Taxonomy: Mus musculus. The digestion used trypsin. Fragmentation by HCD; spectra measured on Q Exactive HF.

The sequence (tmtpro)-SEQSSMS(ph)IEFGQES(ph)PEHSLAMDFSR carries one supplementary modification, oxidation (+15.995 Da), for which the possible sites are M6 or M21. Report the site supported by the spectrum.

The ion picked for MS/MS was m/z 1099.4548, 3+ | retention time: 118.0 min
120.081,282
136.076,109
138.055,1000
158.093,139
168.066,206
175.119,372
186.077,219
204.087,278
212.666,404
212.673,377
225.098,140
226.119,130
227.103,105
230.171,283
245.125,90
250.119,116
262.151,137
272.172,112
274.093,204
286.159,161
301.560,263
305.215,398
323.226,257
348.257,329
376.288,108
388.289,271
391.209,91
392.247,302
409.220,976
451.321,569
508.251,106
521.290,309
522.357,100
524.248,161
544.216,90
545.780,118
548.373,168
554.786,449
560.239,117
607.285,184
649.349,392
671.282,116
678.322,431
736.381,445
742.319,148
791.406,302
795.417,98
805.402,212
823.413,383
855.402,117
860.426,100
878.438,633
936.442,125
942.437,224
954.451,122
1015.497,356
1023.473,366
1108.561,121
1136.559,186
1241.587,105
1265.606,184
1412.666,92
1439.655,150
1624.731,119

The location is M21: (tmtpro)-SEQSSMS(ph)IEFGQES(ph)PEHSLAM(ox)DFSR. The signal assigned to y6 at 742.319, y8 at 942.437 and b6 at 954.451 is compatible with M21 and not with M6.

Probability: 98%
Fragment annotation: 120.081 is immonium F, 158.093 is y1-NH3, 175.119 is y1, 245.125 is y2-NH3, 262.151 is y2, 305.215 is tag ion, 391.209 is y3-H2O, 392.247 is b1, 409.220 is y3, 521.290 is b2, 524.248 is y4, 607.285 is y5-CH4SO, 649.349 is b3, 671.282 is y5, 678.322 is y6-CH4SO, 736.381 is b4, 742.319 is y6, 791.406 is y7-CH4SO, 795.417 is a5, 805.402 is b5-H2O, 823.413 is b5, 855.402 is y7, 878.438 is y8-CH4SO, 936.442 is b6-H2O, 942.437 is y8, 954.451 is b6, 1015.497 is y9-CH4SO, 1023.473 is b7-H3PO4, 1136.559 is b8-H3PO4, 1241.587 is y11-CH4SO, 1265.606 is b9-H3PO4, 1412.666 is b10-H3PO4